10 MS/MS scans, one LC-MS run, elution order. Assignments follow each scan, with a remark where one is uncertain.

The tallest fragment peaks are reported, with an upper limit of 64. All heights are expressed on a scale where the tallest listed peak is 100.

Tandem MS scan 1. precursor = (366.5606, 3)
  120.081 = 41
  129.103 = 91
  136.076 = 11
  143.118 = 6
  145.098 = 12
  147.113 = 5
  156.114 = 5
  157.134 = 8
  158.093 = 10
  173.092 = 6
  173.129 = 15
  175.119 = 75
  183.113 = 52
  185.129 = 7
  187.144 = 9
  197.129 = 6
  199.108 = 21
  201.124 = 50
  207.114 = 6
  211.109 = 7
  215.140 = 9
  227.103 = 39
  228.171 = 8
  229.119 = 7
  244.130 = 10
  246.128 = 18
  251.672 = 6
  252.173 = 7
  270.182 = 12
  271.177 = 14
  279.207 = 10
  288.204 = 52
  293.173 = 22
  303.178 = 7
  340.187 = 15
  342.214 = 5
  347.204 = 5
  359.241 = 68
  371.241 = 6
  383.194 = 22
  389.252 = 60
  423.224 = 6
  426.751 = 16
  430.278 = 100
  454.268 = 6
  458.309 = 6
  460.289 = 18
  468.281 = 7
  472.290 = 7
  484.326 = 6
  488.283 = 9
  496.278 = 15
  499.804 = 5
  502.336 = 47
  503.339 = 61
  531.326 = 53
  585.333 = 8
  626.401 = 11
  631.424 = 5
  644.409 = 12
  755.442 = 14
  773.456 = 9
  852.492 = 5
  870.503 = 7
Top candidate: VKPELTAALR [99%]
PTMs: none
Elemental formula: C49H88N14O14
Matched intensity: 39%
Fragment annotation:
  158.09 y1-NH3
  175.12 y1
  228.17 b2
  244.13 internal-TAA
  271.18 y2-NH3
  288.20 y2
  340.19 internal-PEL
  342.21 y3-NH3
  359.24 y3
  426.75 y8-H2O^2
  430.28 y4
  454.27 b4
  468.28 internal-KPEL
  499.80 y9^2
  531.33 y5
  626.40 y6-H2O
  644.41 y6
  755.44 y7-H2O
  773.46 y7
  852.49 y8-H2O
  870.50 y8

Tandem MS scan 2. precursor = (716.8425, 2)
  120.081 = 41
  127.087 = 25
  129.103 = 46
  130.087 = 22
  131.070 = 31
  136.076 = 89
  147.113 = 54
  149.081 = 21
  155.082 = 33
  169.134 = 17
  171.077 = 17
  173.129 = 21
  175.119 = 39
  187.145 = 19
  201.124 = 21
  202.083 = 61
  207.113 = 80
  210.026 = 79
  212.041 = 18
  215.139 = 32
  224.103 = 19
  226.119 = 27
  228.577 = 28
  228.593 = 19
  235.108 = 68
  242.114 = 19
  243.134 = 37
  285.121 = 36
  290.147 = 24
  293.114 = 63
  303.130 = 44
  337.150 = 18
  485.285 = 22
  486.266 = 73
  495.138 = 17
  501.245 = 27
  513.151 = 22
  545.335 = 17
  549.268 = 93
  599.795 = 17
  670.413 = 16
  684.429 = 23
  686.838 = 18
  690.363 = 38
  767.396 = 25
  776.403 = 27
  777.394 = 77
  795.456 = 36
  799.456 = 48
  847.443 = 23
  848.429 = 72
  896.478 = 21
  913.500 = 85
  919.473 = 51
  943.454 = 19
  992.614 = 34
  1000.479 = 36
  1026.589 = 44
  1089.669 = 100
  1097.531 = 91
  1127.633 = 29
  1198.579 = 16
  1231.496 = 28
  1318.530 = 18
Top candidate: SFTPGSC[+57.0215]TLTAYK [90%]
PTMs: carbamidomethylation on C7
Elemental formula: C63H97N15O21S
Matched intensity: 29%
Fragment annotation:
  120.08 imm F
  129.10 y1-H2O
  130.09 y1-NH3
  136.08 imm Y
  147.11 y1
  207.11 a2
  224.10 internal-PGS-H2O
  235.11 b2
  242.11 internal-PGS
  549.27 y10^2
  599.80 y11^2
  943.45 y8
  1000.48 y9
  1097.53 y10
  1198.58 y11

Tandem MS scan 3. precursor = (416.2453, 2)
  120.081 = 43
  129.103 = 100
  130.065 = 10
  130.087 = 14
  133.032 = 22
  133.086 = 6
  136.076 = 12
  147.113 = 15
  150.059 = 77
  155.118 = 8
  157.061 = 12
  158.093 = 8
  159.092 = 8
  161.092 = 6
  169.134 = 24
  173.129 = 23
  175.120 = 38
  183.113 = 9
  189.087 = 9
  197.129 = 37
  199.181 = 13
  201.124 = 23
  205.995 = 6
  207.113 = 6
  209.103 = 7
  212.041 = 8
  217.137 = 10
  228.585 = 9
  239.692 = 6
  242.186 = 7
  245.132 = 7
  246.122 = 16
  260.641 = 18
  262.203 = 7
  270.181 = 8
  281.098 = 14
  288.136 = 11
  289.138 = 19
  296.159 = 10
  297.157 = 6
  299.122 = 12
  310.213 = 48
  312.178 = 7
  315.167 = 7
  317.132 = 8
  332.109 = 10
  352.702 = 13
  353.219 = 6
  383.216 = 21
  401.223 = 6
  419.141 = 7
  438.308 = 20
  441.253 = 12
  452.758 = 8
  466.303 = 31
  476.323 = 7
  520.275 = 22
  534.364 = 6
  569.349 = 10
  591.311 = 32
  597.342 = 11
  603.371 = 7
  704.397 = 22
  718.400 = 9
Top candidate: IKPVLMM [75%]
Fragment annotation:
  150.06 y1
  242.19 b2
  281.10 y2
  438.31 b4
  534.36 b5-NH3
  718.40 y6

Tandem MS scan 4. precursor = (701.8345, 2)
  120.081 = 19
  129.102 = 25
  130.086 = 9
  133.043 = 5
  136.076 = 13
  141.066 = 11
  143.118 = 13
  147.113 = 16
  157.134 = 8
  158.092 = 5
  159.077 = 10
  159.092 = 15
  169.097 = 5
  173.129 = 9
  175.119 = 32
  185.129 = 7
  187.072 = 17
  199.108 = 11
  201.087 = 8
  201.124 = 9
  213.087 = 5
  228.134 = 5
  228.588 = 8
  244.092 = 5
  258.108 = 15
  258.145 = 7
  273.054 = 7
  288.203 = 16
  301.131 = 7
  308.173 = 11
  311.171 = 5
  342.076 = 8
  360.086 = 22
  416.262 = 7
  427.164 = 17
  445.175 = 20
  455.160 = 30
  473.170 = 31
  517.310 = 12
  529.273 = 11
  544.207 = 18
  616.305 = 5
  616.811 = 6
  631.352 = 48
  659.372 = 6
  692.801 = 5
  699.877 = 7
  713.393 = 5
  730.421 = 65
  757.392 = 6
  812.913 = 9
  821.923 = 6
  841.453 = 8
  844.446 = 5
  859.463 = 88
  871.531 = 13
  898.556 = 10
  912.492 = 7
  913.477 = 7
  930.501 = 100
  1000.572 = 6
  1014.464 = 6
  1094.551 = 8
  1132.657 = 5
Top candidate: C[+39.9949]ESLAEVNTQLR [75%]
Fragment annotation:
  157.13 internal-LA-CO
  158.09 y1-NH3
  173.13 internal-SL-CO
  175.12 y1
  185.13 internal-LA
  201.09 internal-AE
  201.12 internal-SL
  273.05 b2
  288.20 y2
  342.08 b3-H2O
  360.09 b3
  416.26 y3
  445.18 a4
  455.16 b4-H2O
  473.17 b4
  517.31 y4
  544.21 b5
  631.35 y5
  713.39 y6-NH3
  730.42 y6
  841.45 y7-H2O
  859.46 y7
  912.49 y8-H2O
  913.48 y8-NH3
  930.50 y8

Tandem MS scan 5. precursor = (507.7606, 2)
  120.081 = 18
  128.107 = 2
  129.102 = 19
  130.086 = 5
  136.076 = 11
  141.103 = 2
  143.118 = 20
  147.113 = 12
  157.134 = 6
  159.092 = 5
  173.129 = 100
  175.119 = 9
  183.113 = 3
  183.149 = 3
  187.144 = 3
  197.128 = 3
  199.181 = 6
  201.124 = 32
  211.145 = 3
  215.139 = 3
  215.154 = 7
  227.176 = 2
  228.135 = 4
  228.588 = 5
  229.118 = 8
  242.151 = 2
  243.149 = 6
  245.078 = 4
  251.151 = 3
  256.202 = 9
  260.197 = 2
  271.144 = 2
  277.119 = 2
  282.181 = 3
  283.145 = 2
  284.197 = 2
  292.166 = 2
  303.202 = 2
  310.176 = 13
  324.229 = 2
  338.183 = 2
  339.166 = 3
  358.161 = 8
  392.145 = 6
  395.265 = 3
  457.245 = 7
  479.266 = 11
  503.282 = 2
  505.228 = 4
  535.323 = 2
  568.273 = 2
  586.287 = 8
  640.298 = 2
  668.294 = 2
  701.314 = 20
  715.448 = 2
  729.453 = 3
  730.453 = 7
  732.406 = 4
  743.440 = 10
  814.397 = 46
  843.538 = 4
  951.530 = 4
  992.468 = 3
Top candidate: SLLDEFYK [99%]
PTMs: none
Elemental formula: C48H71N9O15
Matched intensity: 66%
Fragment annotation:
  120.08 imm F
  129.10 y1-H2O
  130.09 y1-NH3
  136.08 imm Y
  147.11 y1
  173.13 a2
  183.11 b2-H2O
  199.18 internal-LL-CO
  201.12 b2
  227.18 internal-LL
  229.12 internal-LD
  245.08 internal-DE
  277.12 internal-EF
  292.17 y2-H2O
  310.18 y2
  358.16 internal-LDE
  392.15 internal-DEF
  457.25 y3
  505.23 internal-LDEF
  568.27 y4-H2O
  586.29 y4
  701.31 y5
  814.40 y6

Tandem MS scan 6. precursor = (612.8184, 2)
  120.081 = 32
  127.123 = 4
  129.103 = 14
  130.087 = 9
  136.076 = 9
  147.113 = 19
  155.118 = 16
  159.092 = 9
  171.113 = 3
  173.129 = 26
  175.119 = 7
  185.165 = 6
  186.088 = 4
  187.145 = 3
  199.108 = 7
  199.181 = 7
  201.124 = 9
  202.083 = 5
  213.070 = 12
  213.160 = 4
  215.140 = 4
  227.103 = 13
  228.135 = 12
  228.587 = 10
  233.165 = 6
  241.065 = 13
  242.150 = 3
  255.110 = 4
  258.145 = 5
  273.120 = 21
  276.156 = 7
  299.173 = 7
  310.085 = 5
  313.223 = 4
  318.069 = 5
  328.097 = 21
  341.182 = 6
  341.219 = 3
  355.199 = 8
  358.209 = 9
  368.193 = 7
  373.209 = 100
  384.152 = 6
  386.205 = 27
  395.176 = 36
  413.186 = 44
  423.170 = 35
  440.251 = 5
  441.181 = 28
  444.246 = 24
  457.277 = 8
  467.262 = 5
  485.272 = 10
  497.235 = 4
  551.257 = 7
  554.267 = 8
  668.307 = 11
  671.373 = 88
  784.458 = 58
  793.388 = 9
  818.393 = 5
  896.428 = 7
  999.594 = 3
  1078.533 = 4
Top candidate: C[+39.9949]PSILGGLAPEK [75%]
Fragment annotation:
  129.10 y1-H2O
  130.09 y1-NH3
  147.11 y1
  171.11 internal-LG
  173.13 internal-SI-CO
  199.11 internal-PE-CO
  201.12 internal-SI
  213.07 a2
  227.10 internal-PE
  228.14 internal-LGG
  241.07 b2
  242.15 internal-GLA
  258.15 y2-H2O
  276.16 y2
  299.17 internal-GGLA
  310.09 b3-H2O
  328.10 b3
  341.22 internal-ILGG
  355.20 y3-H2O
  373.21 y3
  413.19 a4
  423.17 b4-H2O
  441.18 b4
  444.25 y4
  554.27 b5
  668.31 b7
  671.37 y7
  784.46 y8
  1078.53 b11

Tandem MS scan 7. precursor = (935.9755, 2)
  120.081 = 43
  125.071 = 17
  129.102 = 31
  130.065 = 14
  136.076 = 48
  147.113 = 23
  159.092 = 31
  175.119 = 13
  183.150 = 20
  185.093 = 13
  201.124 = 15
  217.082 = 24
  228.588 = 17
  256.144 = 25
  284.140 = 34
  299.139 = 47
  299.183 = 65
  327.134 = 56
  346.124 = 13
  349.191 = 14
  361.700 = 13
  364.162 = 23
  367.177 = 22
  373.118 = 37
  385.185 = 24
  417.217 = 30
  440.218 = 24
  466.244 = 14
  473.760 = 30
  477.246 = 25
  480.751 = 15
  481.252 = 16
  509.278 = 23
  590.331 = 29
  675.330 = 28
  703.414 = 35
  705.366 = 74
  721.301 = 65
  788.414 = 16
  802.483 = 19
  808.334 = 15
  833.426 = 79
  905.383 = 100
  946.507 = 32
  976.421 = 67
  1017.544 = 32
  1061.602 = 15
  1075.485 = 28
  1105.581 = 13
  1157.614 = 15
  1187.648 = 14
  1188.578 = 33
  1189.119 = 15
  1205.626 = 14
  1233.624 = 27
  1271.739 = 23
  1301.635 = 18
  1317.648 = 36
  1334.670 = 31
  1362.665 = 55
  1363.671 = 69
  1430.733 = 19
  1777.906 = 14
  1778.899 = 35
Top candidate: YYLIC[+57.0215]LQQILQDDGK via the M+1 peak [90%]
PTMs: carbamidomethylation on C5
Elemental formula: C84H132N20O26S
Matched intensity: 18%
Fragment annotation:
  129.10 y1-H2O
  136.08 imm Y
  147.11 y1
  299.14 a2
  327.13 b2
  440.22 b3
  675.33 y6
  788.41 y7
  1157.61 y10
  1317.65 y11
  1430.73 y12

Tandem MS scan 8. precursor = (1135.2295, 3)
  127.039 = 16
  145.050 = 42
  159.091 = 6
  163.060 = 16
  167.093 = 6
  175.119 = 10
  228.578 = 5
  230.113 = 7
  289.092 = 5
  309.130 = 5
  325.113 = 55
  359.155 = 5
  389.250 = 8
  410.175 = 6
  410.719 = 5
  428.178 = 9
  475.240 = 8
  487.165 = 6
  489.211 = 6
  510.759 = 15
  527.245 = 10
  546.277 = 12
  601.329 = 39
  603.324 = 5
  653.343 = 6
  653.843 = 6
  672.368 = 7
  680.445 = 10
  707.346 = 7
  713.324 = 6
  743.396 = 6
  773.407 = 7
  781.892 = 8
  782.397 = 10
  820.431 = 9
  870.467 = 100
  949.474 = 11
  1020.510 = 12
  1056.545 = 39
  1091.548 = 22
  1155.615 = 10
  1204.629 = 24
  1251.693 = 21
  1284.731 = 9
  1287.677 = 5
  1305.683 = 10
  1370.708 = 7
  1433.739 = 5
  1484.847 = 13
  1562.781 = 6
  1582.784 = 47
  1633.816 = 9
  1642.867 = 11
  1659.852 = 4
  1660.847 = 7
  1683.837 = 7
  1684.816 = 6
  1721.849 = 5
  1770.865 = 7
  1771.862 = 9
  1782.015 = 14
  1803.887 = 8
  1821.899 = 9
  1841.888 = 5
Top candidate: H[+57.0215]NTPSLLEAALTQEASTPDSQVWPTAPDITR [70%]
Fragment annotation:
  159.09 imm W
  167.09 a1
  175.12 y1
  230.11 internal-TQ
  309.13 b2
  359.16 internal-TQE
  389.25 y3
  410.18 b3
  410.72 b7^2
  428.18 internal-PDSQ
  475.24 b8^2
  510.76 b9^2
  527.25 internal-PDSQV
  546.28 b10^2
  601.33 y5
  653.34 b12^2
  653.84 b12^2 M+1
  672.37 y6
  707.35 b6
  713.32 internal-PDSQVW
  773.41 y7
  781.89 b14^2
  782.40 b14^2 M+1
  820.43 b7
  870.47 y8
  949.47 b8
  1020.51 b9
  1056.55 y9
  1091.55 b10
  1155.62 y10
  1204.63 b11
  1287.68 b12-H2O
  1305.68 b12
  1370.71 y12
  1433.74 b13
  1562.78 b14
  1582.78 y14
  1633.82 b15
  1683.84 y15
  1770.87 y16
  1771.86 y16 M+1
  1803.89 b17-H2O
  1821.90 b17
  1841.89 y17

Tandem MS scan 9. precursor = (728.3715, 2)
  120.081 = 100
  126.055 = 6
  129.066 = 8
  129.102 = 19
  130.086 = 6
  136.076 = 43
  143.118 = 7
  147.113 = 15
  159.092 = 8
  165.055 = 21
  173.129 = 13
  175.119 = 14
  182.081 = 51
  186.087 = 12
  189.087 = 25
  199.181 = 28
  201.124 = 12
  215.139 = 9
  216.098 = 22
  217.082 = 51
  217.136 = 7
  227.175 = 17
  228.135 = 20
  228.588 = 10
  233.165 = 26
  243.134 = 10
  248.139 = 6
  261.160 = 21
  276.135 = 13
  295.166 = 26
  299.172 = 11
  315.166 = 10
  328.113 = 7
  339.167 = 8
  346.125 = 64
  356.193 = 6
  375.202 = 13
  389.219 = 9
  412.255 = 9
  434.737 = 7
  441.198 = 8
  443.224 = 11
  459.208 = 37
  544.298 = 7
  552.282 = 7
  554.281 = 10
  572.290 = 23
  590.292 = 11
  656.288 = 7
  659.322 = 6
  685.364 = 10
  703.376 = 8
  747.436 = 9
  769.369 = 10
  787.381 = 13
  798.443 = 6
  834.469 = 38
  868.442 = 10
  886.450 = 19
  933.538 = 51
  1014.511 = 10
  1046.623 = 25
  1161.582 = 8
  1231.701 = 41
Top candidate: SEELLSQVQFLY [99%]
PTMs: none
Elemental formula: C67H102N14O22
Matched intensity: 67%
Fragment annotation:
  120.08 imm F
  136.08 imm Y
  173.13 internal-LS-CO
  182.08 y1
  189.09 a2
  199.18 internal-LL-CO
  201.12 internal-LS
  215.14 internal-EL-CO
  216.10 internal-SQ
  217.08 b2
  227.18 internal-LL
  228.14 internal-QV
  233.17 internal-FL-CO
  243.13 internal-EL
  248.14 internal-QF-CO
  261.16 internal-FL
  276.14 internal-QF
  295.17 y2
  315.17 internal-SQV
  328.11 b3-H2O
  346.13 b3
  356.19 internal-QVQ
  375.20 internal-VQF
  389.22 internal-QFL
  441.20 b4-H2O
  443.22 internal-SQVQ
  459.21 b4
  544.30 a5
  552.28 y4-H2O
  554.28 b5-H2O
  572.29 b5
  659.32 b6
  769.37 b7-H2O
  787.38 b7
  868.44 b8-H2O
  886.45 b8
  1014.51 b9
  1161.58 b10

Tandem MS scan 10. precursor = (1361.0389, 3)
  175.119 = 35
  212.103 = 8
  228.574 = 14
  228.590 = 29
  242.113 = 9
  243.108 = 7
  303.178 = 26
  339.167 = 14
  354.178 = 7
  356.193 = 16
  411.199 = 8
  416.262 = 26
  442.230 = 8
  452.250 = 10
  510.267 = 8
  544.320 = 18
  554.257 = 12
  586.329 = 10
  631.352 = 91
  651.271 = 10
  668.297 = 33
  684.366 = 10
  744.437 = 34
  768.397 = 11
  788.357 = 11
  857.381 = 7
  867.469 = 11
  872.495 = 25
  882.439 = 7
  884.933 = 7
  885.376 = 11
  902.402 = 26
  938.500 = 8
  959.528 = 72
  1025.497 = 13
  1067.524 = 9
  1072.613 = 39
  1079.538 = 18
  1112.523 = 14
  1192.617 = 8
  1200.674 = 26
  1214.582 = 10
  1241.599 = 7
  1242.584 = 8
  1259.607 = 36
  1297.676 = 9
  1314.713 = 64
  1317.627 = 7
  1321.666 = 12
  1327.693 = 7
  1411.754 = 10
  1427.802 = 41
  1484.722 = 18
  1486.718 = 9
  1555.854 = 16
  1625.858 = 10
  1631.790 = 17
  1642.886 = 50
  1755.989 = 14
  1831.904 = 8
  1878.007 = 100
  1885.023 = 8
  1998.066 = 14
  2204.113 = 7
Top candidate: YAPNN[+0.9840]GGLNPLFGPQQVAMLNQLSQLNQLSQISQLQR [80%] or YAPN[+0.9840]NGGLNPLFGPQQVAMLNQLSQLNQLSQISQLQR [15%]
Fragment annotation (top candidate):
  175.12 y1
  212.10 internal-PN
  243.11 internal-NQ
  303.18 y2
  354.18 internal-PQQ
  356.19 internal-QQV
  411.20 internal-GPQQ
  416.26 y3
  544.32 y4
  554.26 internal-PNN[+0.9840]GGL
  631.35 y5
  744.44 y6
  788.36 b8
  872.50 y7
  885.38 b9-NH3
  902.40 b9
  959.53 y8
  1072.61 y9
  1200.67 y10
  1241.60 b12-H2O
  1242.58 b12-NH3
  1259.61 b12
  1297.68 y11-NH3
  1314.71 y11
  1411.75 y25^2
  1427.80 y12
  1555.85 y13
  1625.86 y14-NH3
  1642.89 y14
  1998.07 y17

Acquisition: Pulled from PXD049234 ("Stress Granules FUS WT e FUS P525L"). The sample was prepared from Homo sapiens. The study characterises the protein content of stress granules in a neural human cell model carrying wild-type FUS or the ALS-linked FUS P525L mutant. Stress granules induced by arsenite were immunoprecipitated through GFP-tagged G3BP1, with beads-only controls, in triplicate. Sample conditions: material: stress granule immunoprecipitate; genotype: FUS wild type; treatment: anti-GFP pull-down (GFP-G3BP1); stress: sodium arsenite 0.5 mM. Enzyme: trypsin. Setup: Orbitrap Exploris 480, HCD.